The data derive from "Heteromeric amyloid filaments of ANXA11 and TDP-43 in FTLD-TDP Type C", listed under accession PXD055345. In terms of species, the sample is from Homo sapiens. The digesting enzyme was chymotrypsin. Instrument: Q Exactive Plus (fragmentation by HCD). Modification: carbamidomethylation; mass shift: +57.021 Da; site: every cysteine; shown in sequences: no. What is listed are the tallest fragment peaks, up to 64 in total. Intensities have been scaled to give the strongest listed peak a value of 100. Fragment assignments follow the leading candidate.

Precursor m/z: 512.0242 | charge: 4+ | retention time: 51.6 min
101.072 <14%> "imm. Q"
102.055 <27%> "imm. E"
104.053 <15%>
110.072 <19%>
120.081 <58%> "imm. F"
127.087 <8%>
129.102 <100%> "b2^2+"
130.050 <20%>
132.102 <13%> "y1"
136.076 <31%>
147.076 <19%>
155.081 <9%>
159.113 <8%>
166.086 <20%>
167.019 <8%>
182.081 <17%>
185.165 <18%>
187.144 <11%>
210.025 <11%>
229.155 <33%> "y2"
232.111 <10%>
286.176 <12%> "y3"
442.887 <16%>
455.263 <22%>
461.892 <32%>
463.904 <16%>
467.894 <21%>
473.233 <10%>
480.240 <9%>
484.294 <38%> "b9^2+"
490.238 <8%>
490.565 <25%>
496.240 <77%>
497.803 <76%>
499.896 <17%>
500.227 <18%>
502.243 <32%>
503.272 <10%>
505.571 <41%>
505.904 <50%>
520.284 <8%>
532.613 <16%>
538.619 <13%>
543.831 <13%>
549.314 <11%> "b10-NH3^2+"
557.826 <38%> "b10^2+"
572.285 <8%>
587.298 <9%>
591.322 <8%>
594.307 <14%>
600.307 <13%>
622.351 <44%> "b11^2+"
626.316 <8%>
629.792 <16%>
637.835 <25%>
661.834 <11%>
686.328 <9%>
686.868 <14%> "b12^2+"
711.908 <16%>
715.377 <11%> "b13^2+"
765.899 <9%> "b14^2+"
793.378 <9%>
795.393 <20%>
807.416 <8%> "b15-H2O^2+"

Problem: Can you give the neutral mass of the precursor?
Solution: Take the m/z, subtract 1.00728, multiply what remains by 4, and you get 2044.068 Da.

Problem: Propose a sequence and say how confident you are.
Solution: KKNLRVGNGFEEGTTQGPL (confidence 0.99)

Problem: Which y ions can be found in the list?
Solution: y1, y2 and y3.

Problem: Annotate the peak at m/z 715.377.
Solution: The peak at m/z 715.377 comes from b13^2+, that is, the first 13 residues (KKNLRVGNGFEEG), charge 2+.

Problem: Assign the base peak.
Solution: The peak at m/z 129.102 belongs to b2^2+, i.e. the first 2 residues (KK), charge 2+.

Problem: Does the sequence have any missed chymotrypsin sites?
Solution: It contains 2, located after L4 and F10.